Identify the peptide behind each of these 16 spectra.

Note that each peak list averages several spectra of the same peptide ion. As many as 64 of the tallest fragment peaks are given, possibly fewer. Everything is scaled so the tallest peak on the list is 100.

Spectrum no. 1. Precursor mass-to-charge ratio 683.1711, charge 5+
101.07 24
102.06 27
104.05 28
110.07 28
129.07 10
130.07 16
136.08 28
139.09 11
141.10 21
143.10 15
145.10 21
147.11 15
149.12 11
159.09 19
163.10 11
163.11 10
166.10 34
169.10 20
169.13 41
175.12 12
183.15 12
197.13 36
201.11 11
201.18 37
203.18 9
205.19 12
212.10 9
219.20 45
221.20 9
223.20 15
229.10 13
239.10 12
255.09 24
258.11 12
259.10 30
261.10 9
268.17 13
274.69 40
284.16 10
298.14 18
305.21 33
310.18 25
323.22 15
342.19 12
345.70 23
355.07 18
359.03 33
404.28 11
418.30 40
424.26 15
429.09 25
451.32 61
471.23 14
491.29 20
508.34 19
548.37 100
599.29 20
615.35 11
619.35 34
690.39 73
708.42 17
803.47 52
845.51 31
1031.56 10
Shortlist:
  [+304.2054]-WQALPMLEQPVAAGEMSPVINPAEPK[+304.2054] (probable)
Explained peaks:
  101.07 imm(Q)
  102.06 imm(E)
  104.05 imm(M)
  159.09 imm(W)
  258.11 internal AGE
  268.17 internal PVA
  274.69 y2 2+
  284.16 internal SPV
  298.14 internal PAE
  305.21 tag ion
  342.19 internal LPM
  424.26 internal PVIN
  451.32 y1
  471.23 internal PMLE
  491.29 b1
  548.37 y2
  599.29 internal PMLEQ
  619.35 b2
  690.39 b3
  803.47 b4
  845.51 y5

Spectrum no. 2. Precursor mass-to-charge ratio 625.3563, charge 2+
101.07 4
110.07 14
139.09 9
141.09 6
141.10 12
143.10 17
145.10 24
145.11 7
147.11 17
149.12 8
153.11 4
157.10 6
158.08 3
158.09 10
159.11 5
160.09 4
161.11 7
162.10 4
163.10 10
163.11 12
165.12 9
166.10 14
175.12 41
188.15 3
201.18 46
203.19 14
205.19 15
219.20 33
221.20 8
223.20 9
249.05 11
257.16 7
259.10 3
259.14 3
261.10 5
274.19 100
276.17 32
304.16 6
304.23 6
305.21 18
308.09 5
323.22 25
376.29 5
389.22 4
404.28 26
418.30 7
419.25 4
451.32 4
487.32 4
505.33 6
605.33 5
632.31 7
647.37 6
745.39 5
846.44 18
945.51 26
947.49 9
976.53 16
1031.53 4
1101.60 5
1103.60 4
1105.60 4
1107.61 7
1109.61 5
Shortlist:
  [+304.2054]-VTLGGEDVR (secure)
Explained peaks:
  158.09 y1-NH3
  175.12 y1
  257.16 y2-NH3
  274.19 y2
  305.21 tag ion
  376.29 a1
  389.22 y3
  404.28 b1
  487.32 b2-H2O
  505.33 b2
  632.31 y6
  745.39 y7
  846.44 y8
  976.53 b7

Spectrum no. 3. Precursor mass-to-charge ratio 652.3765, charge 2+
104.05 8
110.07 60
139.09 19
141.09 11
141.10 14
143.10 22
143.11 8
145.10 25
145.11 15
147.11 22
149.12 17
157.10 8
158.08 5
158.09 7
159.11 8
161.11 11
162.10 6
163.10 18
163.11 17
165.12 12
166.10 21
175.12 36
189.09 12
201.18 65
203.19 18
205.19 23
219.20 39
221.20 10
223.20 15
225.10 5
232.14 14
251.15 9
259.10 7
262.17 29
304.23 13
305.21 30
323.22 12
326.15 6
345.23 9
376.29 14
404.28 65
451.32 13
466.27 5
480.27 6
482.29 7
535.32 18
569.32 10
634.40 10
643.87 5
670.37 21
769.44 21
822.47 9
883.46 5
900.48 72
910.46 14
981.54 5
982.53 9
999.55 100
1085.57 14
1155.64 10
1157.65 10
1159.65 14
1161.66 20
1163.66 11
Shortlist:
  [+304.2054]-VMVTSHLGR (secure)
Explained peaks:
  104.05 imm(M)
  110.07 imm(H)
  158.09 y1-NH3
  175.12 y1
  232.14 y2
  305.21 tag ion
  326.15 internal TSH
  345.23 y3
  376.29 a1
  404.28 b1
  480.27 b6 2+
  482.29 y4
  535.32 b2
  569.32 y5
  634.40 b3
  643.87 precursor-NH3 2+
  670.37 y6
  769.44 y7
  822.47 b5
  883.46 y8-NH3
  900.48 y8

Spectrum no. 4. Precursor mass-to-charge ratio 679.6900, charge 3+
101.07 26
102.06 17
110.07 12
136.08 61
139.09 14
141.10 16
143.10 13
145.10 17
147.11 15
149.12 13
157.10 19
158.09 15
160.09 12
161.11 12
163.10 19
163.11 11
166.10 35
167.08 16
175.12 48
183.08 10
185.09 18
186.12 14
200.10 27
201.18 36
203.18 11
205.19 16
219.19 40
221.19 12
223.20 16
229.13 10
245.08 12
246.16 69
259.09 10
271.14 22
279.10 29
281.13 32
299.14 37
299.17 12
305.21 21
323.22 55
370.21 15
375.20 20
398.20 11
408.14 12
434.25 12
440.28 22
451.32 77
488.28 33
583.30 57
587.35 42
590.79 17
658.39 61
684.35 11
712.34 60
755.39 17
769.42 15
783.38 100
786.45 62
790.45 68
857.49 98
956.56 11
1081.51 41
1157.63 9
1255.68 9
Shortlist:
  [+304.2054]-YDEAPSNVAQAVIEAR (secure)
Explained peaks:
  101.07 imm(Q)
  102.06 imm(E)
  136.08 imm(Y)
  157.10 internal PS-CO
  158.09 y1-NH3
  167.08 internal PS-H2O
  175.12 y1
  185.09 internal PS
  200.10 internal AQ
  229.13 y2-NH3
  245.08 internal DE
  246.16 y2
  271.14 internal AQA
  281.13 internal PSN-H2O
  299.14 internal PSN
  299.17 internal VAQ
  305.21 tag ion
  370.21 internal VAQA
  375.20 y3
  398.20 internal PSNV
  440.28 a1
  488.28 y4
  583.30 b2
  587.35 y5
  658.39 y6
  684.35 a3
  712.34 b3
  755.39 a4
  769.42 y7-NH3
  783.38 b4
  786.45 y7
  857.49 y8
  956.56 y9
  1081.51 b7
  1157.63 y11

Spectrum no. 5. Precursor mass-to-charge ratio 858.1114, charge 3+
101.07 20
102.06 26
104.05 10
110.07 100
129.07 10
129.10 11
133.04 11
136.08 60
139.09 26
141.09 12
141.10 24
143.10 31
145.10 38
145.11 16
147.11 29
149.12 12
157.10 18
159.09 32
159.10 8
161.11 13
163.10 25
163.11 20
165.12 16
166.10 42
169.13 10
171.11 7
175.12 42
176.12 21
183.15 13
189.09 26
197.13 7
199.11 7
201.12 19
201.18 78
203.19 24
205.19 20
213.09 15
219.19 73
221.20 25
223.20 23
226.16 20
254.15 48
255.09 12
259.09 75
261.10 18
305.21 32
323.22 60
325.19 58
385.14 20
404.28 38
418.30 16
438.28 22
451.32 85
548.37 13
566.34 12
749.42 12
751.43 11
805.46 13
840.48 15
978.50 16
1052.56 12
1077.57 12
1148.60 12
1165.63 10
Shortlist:
  [+304.2054]-VTFSTPDGDVTAVNDLNFSLR (probable)
Explained peaks:
  175.12 y1
  305.21 tag ion
  404.28 b1
  749.42 y6
  840.48 b5
  978.50 y8
  1052.56 b7
  1077.57 y9
  1148.60 y10

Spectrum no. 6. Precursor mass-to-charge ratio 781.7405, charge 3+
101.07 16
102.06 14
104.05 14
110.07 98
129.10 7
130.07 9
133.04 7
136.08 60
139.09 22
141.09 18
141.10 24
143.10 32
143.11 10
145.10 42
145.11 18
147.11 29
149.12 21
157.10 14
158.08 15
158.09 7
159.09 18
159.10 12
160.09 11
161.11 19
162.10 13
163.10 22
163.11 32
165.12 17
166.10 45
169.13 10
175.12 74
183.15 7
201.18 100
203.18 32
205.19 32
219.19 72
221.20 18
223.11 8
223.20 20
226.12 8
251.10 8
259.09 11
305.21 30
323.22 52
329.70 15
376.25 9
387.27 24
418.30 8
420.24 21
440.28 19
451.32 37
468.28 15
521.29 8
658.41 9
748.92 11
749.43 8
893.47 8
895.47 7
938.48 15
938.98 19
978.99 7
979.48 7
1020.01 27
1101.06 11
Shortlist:
  [+304.2054]-YSYEASLMALHDRDVIR (probable)
Explained peaks:
  102.06 imm(E)
  104.05 imm(M)
  110.07 imm(H)
  136.08 imm(Y)
  158.09 y1-NH3
  175.12 y1
  305.21 tag ion
  329.70 y5 2+
  387.27 y3
  440.28 a1
  468.28 b1
  658.41 y5
  748.92 y13 2+
  749.43 y13 2+ M+1
  893.47 y7-NH3
  938.48 y16 2+
  938.98 y16 2+ M+1
  978.99 b14 2+
  979.48 b14 2+ M+1
  1020.01 b15-NH3 2+

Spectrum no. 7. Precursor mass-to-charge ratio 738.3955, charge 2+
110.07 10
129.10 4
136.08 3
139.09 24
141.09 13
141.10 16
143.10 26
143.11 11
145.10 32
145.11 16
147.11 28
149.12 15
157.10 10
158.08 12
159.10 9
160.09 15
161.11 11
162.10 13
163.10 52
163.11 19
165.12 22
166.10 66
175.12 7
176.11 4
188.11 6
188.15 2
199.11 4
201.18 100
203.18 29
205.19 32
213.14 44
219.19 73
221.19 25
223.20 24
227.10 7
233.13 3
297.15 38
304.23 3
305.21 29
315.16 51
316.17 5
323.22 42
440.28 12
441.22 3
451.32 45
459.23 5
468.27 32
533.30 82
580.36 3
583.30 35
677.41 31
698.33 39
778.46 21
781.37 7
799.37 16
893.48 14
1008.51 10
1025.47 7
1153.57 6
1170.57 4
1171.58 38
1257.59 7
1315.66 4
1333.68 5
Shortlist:
  [+304.2054]-YN[+0.9840]DTPEK[+304.2054] (secure)
Explained peaks:
  136.08 imm(Y)
  305.21 tag ion
  440.28 a1
  451.32 y1
  468.27 b1
  580.36 y2
  583.30 b2
  677.41 y3
  698.33 b3
  778.46 y4
  781.37 b4-H2O
  799.37 b4
  893.48 y5
  1008.51 y6
  1025.47 b6

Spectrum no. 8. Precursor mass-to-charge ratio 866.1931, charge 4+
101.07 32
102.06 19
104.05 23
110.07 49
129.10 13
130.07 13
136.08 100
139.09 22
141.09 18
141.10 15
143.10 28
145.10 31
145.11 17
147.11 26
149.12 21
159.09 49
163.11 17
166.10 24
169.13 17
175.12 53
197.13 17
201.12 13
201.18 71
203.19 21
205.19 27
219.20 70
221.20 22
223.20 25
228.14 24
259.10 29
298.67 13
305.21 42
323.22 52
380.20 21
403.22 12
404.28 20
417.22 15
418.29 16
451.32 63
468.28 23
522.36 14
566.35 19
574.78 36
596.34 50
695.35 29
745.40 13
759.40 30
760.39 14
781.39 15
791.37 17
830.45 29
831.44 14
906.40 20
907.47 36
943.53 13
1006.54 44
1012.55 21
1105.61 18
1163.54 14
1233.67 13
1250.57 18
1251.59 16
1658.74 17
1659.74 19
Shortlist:
  [+304.2054]-YQYALSVLEK[+304.2054]PMDFTGNDTYNLDR (probable)
Explained peaks:
  101.07 imm(Q)
  102.06 imm(E)
  104.05 imm(M)
  136.08 imm(Y)
  175.12 y1
  305.21 tag ion
  403.22 y3
  468.28 b1
  596.34 b2
  759.40 b3
  760.39 b3 M+1
  781.39 y6
  830.45 b4
  831.44 b4 M+1
  943.53 b5
  1012.55 b6-H2O
  1251.59 y19-NH3 2+
  1658.74 y14
  1659.74 y14 M+1

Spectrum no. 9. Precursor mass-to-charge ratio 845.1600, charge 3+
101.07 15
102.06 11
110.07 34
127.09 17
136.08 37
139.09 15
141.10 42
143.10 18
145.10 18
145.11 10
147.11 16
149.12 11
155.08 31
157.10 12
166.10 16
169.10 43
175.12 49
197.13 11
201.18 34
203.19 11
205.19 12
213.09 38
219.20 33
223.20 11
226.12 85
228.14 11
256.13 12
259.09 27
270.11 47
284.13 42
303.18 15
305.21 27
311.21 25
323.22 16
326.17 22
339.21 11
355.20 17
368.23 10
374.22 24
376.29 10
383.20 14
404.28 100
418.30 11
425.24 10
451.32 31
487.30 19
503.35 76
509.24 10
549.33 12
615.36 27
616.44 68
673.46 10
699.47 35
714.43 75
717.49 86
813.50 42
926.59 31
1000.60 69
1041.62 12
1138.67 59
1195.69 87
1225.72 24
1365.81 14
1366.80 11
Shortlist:
  [+304.2054]-VVITPGEPAGIGPDLVVQLAQR (secure)
Explained peaks:
  101.07 imm(Q)
  102.06 imm(E)
  127.09 internal PG-CO
  141.10 internal PA-CO
  155.08 internal PG
  169.10 internal PA
  175.12 y1
  213.09 internal PD
  226.12 internal PAG
  228.14 internal VQ
  256.13 internal TPG
  270.11 internal GPD
  284.13 internal PGE
  303.18 y2
  305.21 tag ion
  326.17 internal PDL
  339.21 internal PAGI
  374.22 y3
  376.29 a1
  383.20 internal IGPD
  404.28 b1
  425.24 internal PDLV
  487.30 y4
  503.35 b2
  509.24 internal PGEPAG
  615.36 y5
  616.44 b3
  699.47 b4-H2O
  714.43 y6
  717.49 b4
  813.50 y7
  926.59 y8
  1000.60 b7
  1041.62 y9
  1138.67 y10
  1195.69 y11
  1225.72 b10
  1365.81 y13
  1366.80 y13 M+1

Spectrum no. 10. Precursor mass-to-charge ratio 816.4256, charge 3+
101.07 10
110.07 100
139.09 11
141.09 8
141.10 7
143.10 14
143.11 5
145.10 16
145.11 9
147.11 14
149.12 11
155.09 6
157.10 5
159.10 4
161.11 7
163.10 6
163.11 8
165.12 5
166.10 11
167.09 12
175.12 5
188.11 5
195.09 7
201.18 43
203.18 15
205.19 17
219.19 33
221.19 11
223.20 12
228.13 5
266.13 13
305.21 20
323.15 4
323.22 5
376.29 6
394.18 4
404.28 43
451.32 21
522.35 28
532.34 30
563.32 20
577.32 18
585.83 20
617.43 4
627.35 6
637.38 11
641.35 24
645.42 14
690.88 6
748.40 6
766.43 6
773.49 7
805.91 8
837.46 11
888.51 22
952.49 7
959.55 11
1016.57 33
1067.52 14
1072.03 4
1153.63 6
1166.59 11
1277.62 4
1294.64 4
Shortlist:
  [+304.2054]-VQIQDAGHQVDDAEDAK[+304.2054] (secure)
Explained peaks:
  101.07 imm(Q)
  110.07 imm(H)
  167.09 internal GH-CO
  195.09 internal GH
  228.13 internal QV
  266.13 internal HQ
  305.21 tag ion
  323.15 internal GHQ
  376.29 a1
  394.18 internal AGHQ
  404.28 b1
  451.32 y1
  522.35 y2
  532.34 b2
  577.32 b8 2+
  617.43 a3
  637.38 y3
  641.35 b9 2+
  645.42 b3
  690.88 b10 2+
  748.40 b11 2+
  766.43 y4
  773.49 b4
  805.91 b12 2+
  837.46 y5
  888.51 b5
  952.49 y6
  959.55 b6
  1016.57 b7
  1067.52 y7
  1153.63 b8
  1166.59 y8
  1277.62 y9-NH3
  1294.64 y9

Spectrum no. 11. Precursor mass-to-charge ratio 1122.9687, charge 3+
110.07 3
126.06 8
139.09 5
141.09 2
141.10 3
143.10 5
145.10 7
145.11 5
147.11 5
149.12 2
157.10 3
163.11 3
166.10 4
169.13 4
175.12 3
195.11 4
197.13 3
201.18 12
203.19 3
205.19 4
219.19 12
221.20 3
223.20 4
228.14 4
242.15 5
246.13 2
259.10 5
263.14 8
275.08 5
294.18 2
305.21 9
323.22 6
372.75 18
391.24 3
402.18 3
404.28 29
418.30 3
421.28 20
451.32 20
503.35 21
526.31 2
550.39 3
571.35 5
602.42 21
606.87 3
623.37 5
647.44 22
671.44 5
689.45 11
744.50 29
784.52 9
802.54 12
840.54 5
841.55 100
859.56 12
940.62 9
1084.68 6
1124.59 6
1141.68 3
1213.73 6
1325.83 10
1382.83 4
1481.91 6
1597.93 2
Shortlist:
  [+304.2054]-VVVSLGPQGALGVDSENC[+57.0215]IQVVPPPVK[+304.2054] (secure)
Explained peaks:
  157.10 internal GV
  169.13 internal VP-CO
  195.11 internal PP
  197.13 internal VP
  228.14 internal QV
  242.15 internal IQ
  275.08 internal NC[+57.0215]
  294.18 internal VPP
  305.21 tag ion
  372.75 y4 2+
  391.24 internal VPPP
  402.18 internal C[+57.0215]IQ
  404.28 b1
  421.28 y5 2+
  451.32 y1
  503.35 b2
  550.39 y2
  602.42 b3
  647.44 y3
  671.44 b4-H2O
  689.45 b4
  744.50 y4
  784.52 b5-H2O
  802.54 b5
  841.55 y5
  859.56 b6
  940.62 y6
  1084.68 b8
  1325.83 b11
  1382.83 b12
  1481.91 b13

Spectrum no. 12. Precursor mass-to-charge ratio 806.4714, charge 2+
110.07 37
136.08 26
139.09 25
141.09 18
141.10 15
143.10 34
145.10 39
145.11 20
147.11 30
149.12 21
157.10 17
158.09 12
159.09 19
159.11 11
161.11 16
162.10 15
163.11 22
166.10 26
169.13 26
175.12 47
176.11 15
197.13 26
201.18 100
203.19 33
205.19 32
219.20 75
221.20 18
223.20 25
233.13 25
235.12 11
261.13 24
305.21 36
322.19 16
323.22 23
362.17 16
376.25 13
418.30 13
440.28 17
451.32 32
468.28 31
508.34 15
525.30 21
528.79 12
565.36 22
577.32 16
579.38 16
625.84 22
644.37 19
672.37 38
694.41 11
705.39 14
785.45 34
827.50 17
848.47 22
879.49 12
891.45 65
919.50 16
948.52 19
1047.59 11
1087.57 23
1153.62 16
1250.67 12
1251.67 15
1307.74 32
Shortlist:
  [+304.2054]-YGFIYVNK[+304.2054] (secure)
Explained peaks:
  136.08 imm(Y)
  305.21 tag ion
  440.28 a1
  451.32 y1
  468.28 b1
  525.30 b2
  565.36 y2
  644.37 a3
  672.37 b3
  785.45 b4
  827.50 y4
  948.52 b5
  1047.59 b6

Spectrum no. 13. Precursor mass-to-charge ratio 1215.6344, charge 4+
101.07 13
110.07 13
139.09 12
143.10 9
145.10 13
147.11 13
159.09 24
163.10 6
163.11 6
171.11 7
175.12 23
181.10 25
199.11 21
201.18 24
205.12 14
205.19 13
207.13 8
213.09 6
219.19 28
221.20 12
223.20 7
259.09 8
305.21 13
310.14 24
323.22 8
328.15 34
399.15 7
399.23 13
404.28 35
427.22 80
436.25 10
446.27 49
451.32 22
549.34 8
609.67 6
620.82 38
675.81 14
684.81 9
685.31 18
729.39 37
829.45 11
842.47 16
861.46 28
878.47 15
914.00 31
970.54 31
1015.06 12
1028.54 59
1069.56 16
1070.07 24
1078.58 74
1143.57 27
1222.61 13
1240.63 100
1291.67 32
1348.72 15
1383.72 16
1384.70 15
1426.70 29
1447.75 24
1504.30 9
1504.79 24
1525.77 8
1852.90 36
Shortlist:
  [+304.2054]-VTGGLHQRPEYNVALSEPTLDLAQLPTEVWPN[+0.9840]GELPADLASR (probable)
Explained peaks:
  101.07 imm(Q)
  110.07 imm(H)
  159.09 imm(W)
  171.11 internal GL
  175.12 y1
  181.10 internal PT-H2O
  199.11 internal PT
  213.09 internal PN[+0.9840]
  305.21 tag ion
  310.14 internal EPT-H2O
  328.15 internal EPT
  399.15 internal PN[+0.9840]GE
  404.28 b1
  427.22 internal LSEP
  446.27 y4
  609.67 b14 3+
  620.82 y12 2+
  729.39 y7
  842.47 y8
  861.46 b21 3+
  878.47 b13 2+
  914.00 b14 2+
  970.54 b15 2+
  1028.54 y10
  1069.56 b17-H2O 2+
  1070.07 b17-NH3 2+
  1078.58 b17 2+
  1143.57 y11
  1222.61 y12-H2O
  1240.63 y12
  1291.67 b21 2+
  1383.72 b23 2+
  1426.70 y13
  1447.75 b24 2+
  1504.30 b25 2+
  1504.79 b25 2+ M+1
  1525.77 y14
  1852.90 y17

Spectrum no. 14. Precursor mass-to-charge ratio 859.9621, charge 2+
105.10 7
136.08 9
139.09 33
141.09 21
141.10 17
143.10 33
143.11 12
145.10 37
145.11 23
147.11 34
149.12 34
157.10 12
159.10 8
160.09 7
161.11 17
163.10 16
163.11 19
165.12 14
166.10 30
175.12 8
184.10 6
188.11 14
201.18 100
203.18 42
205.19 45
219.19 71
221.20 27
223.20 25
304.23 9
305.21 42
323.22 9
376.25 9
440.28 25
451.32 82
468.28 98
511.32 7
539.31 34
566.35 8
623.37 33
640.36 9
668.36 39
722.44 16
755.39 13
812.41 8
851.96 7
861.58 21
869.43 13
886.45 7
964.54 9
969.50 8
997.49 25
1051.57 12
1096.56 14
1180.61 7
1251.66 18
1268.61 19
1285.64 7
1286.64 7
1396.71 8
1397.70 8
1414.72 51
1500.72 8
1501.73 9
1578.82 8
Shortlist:
  [+304.2054]-YAESGGQVGDK[+304.2054] (secure)
Explained peaks:
  136.08 imm(Y)
  305.21 tag ion
  440.28 a1
  451.32 y1
  468.28 b1
  511.32 a2
  539.31 b2
  566.35 y2
  623.37 y3
  640.36 a3
  668.36 b3
  722.44 y4
  755.39 b4
  812.41 b5
  869.43 b6
  964.54 y7
  969.50 a7
  997.49 b7
  1051.57 y8
  1096.56 b8
  1180.61 y9
  1251.66 y10
  1268.61 b10

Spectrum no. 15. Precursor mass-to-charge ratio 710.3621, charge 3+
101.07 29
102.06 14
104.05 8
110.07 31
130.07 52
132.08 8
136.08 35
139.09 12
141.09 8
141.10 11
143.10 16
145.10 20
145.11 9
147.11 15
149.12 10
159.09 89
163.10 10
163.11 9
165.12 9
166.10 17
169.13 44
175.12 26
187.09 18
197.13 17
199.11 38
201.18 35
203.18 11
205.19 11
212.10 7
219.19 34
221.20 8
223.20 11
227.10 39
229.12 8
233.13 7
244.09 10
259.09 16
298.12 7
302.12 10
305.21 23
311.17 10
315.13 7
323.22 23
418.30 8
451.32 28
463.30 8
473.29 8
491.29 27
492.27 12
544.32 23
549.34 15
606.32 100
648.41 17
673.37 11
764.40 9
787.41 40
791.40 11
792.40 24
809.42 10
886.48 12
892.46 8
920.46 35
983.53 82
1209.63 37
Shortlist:
  [+304.2054]-WDWQPEPVNEALNAR (secure)
Explained peaks:
  101.07 imm(Q)
  102.06 imm(E)
  159.09 imm(W)
  175.12 y1
  305.21 tag ion
  311.17 internal PVN
  315.13 internal NEA
  463.30 a1
  473.29 y4
  491.29 b1
  492.27 y9 2+
  544.32 y5
  606.32 b2
  673.37 y6
  764.40 a3
  787.41 y7
  792.40 b3
  886.48 y8
  892.46 a4
  920.46 b4
  983.53 y9
  1209.63 y11

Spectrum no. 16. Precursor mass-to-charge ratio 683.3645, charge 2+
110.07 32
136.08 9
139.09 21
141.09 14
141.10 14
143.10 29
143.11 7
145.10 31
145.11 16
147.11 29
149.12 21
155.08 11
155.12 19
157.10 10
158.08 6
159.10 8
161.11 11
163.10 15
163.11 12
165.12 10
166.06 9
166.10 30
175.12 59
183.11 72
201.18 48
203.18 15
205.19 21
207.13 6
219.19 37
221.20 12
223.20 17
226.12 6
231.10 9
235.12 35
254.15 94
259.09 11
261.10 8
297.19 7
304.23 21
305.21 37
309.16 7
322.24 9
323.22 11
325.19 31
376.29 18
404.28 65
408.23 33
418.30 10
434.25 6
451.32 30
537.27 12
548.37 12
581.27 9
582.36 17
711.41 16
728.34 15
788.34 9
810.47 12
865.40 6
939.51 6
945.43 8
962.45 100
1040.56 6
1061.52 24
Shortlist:
  [+304.2054]-VPHFGYADR (secure)
Explained peaks:
  110.07 imm(H)
  136.08 imm(Y)
  175.12 y1
  305.21 tag ion
  376.29 a1
  404.28 b1
  581.27 y5
  728.34 y6
  865.40 y7
  945.43 y8-NH3
  962.45 y8

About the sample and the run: Sampled organism(s): Escherichia coli. Fragmentation technique: HCD.